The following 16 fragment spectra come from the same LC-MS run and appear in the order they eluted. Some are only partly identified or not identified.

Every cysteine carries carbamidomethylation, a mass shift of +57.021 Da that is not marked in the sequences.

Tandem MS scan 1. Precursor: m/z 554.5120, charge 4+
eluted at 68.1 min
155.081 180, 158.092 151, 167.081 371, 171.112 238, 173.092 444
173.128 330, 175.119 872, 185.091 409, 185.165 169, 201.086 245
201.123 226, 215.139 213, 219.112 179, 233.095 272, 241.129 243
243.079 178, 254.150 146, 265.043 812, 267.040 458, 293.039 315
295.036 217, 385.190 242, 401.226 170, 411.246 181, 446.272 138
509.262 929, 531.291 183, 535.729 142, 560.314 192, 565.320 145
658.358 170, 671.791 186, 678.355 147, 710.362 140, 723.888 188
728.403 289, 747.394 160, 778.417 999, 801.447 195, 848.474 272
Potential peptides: unidentified

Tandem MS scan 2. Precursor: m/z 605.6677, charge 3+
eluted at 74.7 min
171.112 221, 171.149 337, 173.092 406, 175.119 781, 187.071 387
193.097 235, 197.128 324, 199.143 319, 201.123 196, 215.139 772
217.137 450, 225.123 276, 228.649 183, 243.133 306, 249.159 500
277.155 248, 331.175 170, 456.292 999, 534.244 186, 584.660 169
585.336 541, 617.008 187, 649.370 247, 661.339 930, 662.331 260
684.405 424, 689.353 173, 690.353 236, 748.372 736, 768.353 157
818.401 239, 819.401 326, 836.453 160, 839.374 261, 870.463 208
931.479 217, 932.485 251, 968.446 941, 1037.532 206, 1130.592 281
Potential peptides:
1. VVVLHGGPGGAGEVEPLAR via the M+1 peak (prob. 0.90)
Elemental formula: C80H132N24O24 | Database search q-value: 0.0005
Fragment assignments: 175.119 [y1], 456.292 [y4], 228.649 [y4++], 585.336 [y5], 684.405 [y6], 870.463 [y8], 199.143 [b2], 1130.592 [b13], 1037.532 [y11-H2O], 171.149 [a2]

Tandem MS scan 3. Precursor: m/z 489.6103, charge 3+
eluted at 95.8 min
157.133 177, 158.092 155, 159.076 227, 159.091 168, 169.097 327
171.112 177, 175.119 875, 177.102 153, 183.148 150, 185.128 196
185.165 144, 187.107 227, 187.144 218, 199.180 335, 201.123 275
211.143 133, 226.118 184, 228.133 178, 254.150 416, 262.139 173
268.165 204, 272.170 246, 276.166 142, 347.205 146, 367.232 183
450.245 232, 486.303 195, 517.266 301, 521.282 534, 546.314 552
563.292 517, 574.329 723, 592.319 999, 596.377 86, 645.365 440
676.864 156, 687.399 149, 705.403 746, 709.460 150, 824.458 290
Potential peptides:
1. IGGFPAVHLAQLDK via the M+1 peak (prob. 0.95)
Elemental formula: C68H108N18O18 | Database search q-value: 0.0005
Fragment assignments: 262.139 [y2], 687.399 [y6], 824.458 [y7], 676.864 [y13++], 171.112 [b2], 228.133 [b3], 268.165 [int(PAV)], 450.245 [int(HLAQ)]

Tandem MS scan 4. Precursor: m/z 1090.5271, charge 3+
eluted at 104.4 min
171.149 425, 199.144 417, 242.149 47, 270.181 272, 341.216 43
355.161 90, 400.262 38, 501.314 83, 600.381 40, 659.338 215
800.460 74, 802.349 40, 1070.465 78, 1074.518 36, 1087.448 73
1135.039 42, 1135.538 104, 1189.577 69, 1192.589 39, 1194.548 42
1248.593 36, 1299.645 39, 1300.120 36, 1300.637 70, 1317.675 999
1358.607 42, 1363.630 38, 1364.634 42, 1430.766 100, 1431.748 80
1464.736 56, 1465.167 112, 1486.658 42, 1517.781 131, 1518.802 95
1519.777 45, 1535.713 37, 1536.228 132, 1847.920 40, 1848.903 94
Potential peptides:
1. VVAASDETNIYEEGCLSIPEQYAEVTRPK via the M+1 peak (prob. 0.98)
Elemental formula: C141H222N36O51S | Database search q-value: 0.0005
Fragment assignments: 400.262 [y3], 501.314 [y4], 600.381 [y5], 800.460 [y7], 1317.675 [y11], 659.338 [y11++], 1430.766 [y12], 1517.781 [y13], 1847.920 [y16], 1135.039 [y19++], 1248.593 [y21++], 1363.630 [y23++], 1535.713 [y27++], 199.144 [b2], 270.181 [b3], 341.216 [b4], 1299.645 [y11-H2O], 1300.637 [y11-NH3], 171.149 [a2], 242.149 [int(VAA)], 355.161 [int(PEQ)], 1135.538 [y19++ isotope], 1536.228 [y27++ isotope]

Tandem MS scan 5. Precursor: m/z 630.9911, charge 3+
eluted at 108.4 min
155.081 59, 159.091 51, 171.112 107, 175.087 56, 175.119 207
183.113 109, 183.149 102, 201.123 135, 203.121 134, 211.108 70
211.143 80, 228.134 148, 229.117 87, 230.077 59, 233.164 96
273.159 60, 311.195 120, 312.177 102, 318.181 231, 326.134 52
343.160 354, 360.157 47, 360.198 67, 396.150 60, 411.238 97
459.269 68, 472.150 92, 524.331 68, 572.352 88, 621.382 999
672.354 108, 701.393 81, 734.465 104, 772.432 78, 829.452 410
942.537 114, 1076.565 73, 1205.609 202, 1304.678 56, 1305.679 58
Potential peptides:
1. LNDIMVEN(-nh3)GGMIPLVHR (prob. 0.70)
Fragment assignments: 175.119 [y1], 312.177 [y2], 524.331 [y4], 621.382 [y5], 311.195 [y5++], 734.465 [y6], 1076.565 [y10], 1205.609 [y11], 1304.678 [y12], 228.134 [b2], 343.160 [b3], 211.108 [b2-NH3], 326.134 [b3-NH3], 183.149 [int(IP-CO)], 201.123 [int(DI-CO)], 211.143 [int(IP)], 229.117 [int(DI)], 230.077 [int(ND)], 360.157 [int(DIM)], 1305.679 [y12 isotope]

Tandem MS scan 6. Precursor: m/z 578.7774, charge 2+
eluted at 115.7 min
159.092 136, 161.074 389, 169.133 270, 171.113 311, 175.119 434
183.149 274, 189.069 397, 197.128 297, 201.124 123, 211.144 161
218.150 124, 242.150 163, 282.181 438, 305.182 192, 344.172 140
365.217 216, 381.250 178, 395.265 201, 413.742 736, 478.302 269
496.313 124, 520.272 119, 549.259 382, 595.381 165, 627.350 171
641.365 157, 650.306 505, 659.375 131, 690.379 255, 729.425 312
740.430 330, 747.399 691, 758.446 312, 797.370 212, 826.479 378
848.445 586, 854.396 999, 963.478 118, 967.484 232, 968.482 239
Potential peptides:
1. GMLGFTGMWR via the M+1 peak (prob. 0.99)
Elemental formula: C52H78N14O12S2 | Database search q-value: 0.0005
Fragment assignments: 175.119 [y1], 549.259 [y4], 650.306 [y5], 797.370 [y6], 854.396 [y7], 967.484 [y8], 189.069 [b2], 344.172 [y2-NH3], 161.074 [a2], 159.092 [imm. W], 968.482 [y8 isotope]

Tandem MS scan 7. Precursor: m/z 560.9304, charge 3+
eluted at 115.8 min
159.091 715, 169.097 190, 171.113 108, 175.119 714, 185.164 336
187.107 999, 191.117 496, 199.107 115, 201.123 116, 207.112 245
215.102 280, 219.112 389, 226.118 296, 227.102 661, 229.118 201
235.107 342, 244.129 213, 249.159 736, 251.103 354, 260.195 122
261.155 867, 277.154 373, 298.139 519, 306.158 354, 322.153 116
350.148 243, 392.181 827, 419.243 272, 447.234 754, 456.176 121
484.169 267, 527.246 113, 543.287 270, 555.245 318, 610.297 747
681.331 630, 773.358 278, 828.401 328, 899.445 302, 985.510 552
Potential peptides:
1. YIDYPEAFAYWNK via the M+1 peak (prob. 0.99)
Elemental formula: C83H106N16O22 | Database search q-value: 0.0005
Fragment assignments: 261.155 [y2], 447.234 [y3], 610.297 [y4], 681.331 [y5], 828.401 [y6], 899.445 [y7], 277.154 [b2], 392.181 [b3], 555.245 [b4], 244.129 [y2-NH3], 249.159 [a2], 527.246 [a4], 191.117 [int(AF-CO)], 199.107 [int(PE-CO)], 201.123 [int(ID-CO)], 207.112 [int(AY-CO)], 219.112 [int(AF)], 227.102 [int(PE)], 229.118 [int(ID)], 235.107 [int(AY)], 298.139 [int(PEA)], 322.153 [int(YW-CO)], 350.148 [int(YW)], 159.091 [imm. W]

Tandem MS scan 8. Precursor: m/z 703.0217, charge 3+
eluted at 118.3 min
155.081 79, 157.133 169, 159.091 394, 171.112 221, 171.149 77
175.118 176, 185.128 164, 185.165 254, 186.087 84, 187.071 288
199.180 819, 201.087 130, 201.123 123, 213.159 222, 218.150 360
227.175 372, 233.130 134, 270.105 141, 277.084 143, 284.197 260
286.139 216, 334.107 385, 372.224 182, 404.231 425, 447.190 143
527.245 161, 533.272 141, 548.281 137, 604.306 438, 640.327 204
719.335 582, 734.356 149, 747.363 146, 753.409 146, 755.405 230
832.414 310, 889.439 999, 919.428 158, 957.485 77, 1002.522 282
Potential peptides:
1. ILGSEGTLGEM(ox)LGLDAEWAK via the M+1 peak (prob. 0.99)
Elemental formula: C92H148N22O32S | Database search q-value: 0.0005
Fragment assignments: 218.150 [y2], 404.231 [y3], 533.272 [y4], 604.306 [y5], 719.335 [y6], 832.414 [y7], 889.439 [y8], 1002.522 [y9], 227.175 [b2], 284.197 [b3], 957.485 [b10], 201.123 [y2-NH3], 640.327 [b7-H2O], 753.409 [b8-H2O], 199.180 [a2], 171.112 [int(LG)], 187.071 [int(EG)], 201.087 [int(AE)], 277.084 [int(EM(ox))], 286.139 [int(GLD)], 334.107 [int(GEM(ox))], 447.190 [int(LGEM(ox))], 159.091 [imm. W]

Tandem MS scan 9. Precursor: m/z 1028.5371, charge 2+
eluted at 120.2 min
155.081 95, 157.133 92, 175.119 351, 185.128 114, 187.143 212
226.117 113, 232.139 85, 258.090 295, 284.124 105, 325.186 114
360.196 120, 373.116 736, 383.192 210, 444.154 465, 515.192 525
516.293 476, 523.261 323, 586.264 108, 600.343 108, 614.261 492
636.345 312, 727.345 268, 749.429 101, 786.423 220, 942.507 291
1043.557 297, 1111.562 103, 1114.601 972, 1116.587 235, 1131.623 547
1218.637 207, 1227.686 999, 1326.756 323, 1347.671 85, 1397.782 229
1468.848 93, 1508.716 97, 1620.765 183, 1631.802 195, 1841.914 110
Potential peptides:
1. TIPCDAAVIATGVWSGPLAR via the M+1 peak (prob. 0.99)
Elemental formula: C91H147N25O27S | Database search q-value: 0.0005
Fragment assignments: 175.119 [y1], 600.343 [y6], 786.423 [y7], 942.507 [y9], 1043.557 [y10], 1114.601 [y11], 1227.686 [y12], 1326.756 [y13], 1397.782 [y14], 1468.848 [y15], 187.143 [a2], 373.116 [int(PCD)], 444.154 [int(PCDA)], 515.192 [int(PCDAA)], 614.261 [int(PCDAAV)]

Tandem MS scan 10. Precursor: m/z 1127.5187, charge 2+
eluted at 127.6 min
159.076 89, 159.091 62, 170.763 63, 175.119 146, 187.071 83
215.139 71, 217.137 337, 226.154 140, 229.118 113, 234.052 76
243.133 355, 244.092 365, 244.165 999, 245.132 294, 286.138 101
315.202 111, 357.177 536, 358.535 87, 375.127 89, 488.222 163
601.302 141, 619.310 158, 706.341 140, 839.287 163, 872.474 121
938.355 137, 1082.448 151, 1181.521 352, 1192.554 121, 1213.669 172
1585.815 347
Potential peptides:
1. MLDQLWDAVVTCDSPYDPK via the M+1 peak (prob. 0.90)
Elemental formula: C99H149N23O33S2 | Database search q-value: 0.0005
Fragment assignments: 244.165 [y2], 619.310 [y5], 706.341 [y6], 1082.448 [y9], 1181.521 [y10], 245.132 [b2], 488.222 [b4], 601.302 [b5], 226.154 [y2-H2O], 217.137 [a2], 159.076 [int(DA-CO)], 187.071 [int(DA)], 229.118 [int(LD)], 244.092 [int(DQ)], 286.138 [int(DAV)], 357.177 [int(LDQ)], 159.091 [imm. W]

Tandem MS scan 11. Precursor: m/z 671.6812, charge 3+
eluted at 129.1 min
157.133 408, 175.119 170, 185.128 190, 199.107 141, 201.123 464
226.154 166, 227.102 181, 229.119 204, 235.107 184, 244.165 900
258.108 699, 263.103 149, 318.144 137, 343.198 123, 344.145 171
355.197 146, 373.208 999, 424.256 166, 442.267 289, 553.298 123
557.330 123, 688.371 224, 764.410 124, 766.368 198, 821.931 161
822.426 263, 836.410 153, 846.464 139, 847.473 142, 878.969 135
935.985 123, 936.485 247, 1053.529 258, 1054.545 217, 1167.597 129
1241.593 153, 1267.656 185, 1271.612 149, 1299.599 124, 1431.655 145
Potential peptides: not identified

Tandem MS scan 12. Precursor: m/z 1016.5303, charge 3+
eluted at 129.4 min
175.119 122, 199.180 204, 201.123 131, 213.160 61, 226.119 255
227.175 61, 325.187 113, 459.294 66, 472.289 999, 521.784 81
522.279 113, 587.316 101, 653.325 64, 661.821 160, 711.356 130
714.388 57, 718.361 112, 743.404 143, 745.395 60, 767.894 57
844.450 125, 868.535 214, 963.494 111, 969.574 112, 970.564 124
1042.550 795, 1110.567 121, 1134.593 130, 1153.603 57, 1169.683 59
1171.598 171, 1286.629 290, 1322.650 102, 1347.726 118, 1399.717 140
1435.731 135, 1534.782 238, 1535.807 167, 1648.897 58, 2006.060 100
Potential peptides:
1. LSLCSALIHDPDLVILDEPTTGVDPLSR via the M+1 peak (prob. 0.99)
Elemental formula: C133H220N34O45S | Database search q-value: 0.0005
Fragment assignments: 175.119 [y1], 472.289 [y4], 587.316 [y5], 743.404 [y7], 844.450 [y8], 1042.550 [y10], 521.784 [y10++], 1171.598 [y11], 1286.629 [y12], 1399.717 [y13], 201.123 [b2], 745.395 [b7], 1110.567 [b10], 1322.650 [b12], 661.821 [b12++], 1435.731 [b13], 718.361 [b13++], 1534.782 [b14], 767.894 [b14++], 1153.603 [y11-H2O], 199.180 [int(LI-CO)], 213.160 [int(LV)], 227.175 [int(LI)]

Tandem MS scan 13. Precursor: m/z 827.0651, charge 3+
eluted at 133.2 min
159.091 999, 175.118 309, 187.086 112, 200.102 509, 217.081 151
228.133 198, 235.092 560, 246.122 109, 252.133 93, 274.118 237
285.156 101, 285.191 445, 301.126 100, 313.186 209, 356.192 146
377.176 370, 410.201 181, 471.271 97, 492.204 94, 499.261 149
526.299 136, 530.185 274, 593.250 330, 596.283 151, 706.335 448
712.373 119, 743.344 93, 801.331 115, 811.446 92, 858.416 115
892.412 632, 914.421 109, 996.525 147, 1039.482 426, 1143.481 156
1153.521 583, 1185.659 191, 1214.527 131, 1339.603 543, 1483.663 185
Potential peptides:
1. AGVQGLWVNAPTAANDLSAISWSE with a sodium ion in place of a proton (+21.982 Da) (unlocalised) (prob. 0.40)
Fragment assignments: 530.185 [y4], 801.331 [y7], 914.421 [y8], 1143.481 [y10], 1214.527 [y11], 1483.663 [y14], 228.133 [b3], 356.192 [b4], 526.299 [b6], 712.373 [b7], 811.446 [b8], 996.525 [b10], 285.156 [int(GVQ)], 159.091 [imm. W]

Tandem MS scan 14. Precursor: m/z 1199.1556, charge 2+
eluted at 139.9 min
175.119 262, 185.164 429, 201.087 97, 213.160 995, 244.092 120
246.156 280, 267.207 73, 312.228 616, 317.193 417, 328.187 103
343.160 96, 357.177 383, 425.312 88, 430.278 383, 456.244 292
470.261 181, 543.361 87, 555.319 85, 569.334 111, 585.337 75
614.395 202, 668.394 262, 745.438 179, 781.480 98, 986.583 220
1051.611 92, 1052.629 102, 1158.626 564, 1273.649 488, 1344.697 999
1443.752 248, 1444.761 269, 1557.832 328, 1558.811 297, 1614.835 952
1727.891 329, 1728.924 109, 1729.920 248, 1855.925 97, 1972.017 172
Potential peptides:
1. VIVIDQLGNVADGDQIMALLAAR via the M+2 peak (prob. 0.99)
Elemental formula: C104H179N29O33S | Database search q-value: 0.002
Fragment assignments: 175.119 [y1], 246.156 [y2], 317.193 [y3], 430.278 [y4], 543.361 [y5], 614.395 [y6], 745.438 [y7], 986.583 [y9], 1158.626 [y11], 1273.649 [y12], 1344.697 [y13], 1443.752 [y14], 1614.835 [y16], 1727.891 [y17], 213.160 [b2], 312.228 [b3], 425.312 [b4], 668.394 [b6], 781.480 [b7], 1051.611 [b10], 185.164 [a2], 244.092 [int(DQ)], 328.187 [int(VID)], 343.160 [int(VADG)], 357.177 [int(IDQ)], 456.244 [int(VIDQ)], 470.261 [int(IDQL)], 1444.761 [y14 isotope]

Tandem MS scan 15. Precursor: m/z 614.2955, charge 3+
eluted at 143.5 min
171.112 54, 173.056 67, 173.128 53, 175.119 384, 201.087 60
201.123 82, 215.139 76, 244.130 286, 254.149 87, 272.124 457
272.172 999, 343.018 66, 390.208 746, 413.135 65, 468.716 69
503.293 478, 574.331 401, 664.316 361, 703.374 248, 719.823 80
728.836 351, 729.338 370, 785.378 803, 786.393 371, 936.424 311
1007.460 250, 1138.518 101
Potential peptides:
1. DGVLEATLDAMEALGASR with a sodium ion in place of a proton (+21.982 Da) (unlocalised) (prob. 0.90)
Fragment assignments: 175.119 [y1], 390.208 [y4], 503.293 [y5], 574.331 [y6], 703.374 [y7], 664.316 [y13++], 728.836 [y14++], 785.378 [y15++], 173.056 [b2], 272.124 [b3], 936.424 [b9], 1007.460 [b10], 1138.518 [b11], 719.823 [y14-H2O++], 244.130 [a3], 171.112 [int(LG)], 201.087 [int(EA)], 215.139 [int(TL)], 729.338 [y14++ isotope]

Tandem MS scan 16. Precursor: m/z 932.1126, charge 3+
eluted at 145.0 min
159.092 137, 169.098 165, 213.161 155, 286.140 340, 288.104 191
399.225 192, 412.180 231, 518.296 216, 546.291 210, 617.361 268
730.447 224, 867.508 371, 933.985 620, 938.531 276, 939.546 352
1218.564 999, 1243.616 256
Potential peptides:
1. FGM(ox)TDFVNPAEVEGDMVAHLVELTR via the M+1 peak (prob. 0.30)
2. FGMTDFVNPAEVEGDM(ox)VAHLVELTR via the M+1 peak (prob. 0.30)
Fragment assignments for the first candidate: 518.296 [y4], 617.361 [y5], 730.447 [y6], 867.508 [y7], 938.531 [y8], 286.140 [int(VEG)], 412.180 [int(NPAE)]

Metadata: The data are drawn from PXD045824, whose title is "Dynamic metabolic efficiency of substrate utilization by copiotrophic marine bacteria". Species in the dataset: Alteromonas macleodii and Ruegeria pomeroyi DSS-3. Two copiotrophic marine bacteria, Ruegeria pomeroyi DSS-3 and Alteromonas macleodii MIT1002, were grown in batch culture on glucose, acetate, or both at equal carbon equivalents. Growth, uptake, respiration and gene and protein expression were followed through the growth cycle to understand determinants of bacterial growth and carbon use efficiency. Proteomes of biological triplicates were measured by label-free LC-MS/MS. The sample: strain: DSS-3; material: cells; medium: acetate. Peptides were generated by digestion with trypsin. Acquisition was done on Orbitrap Fusion.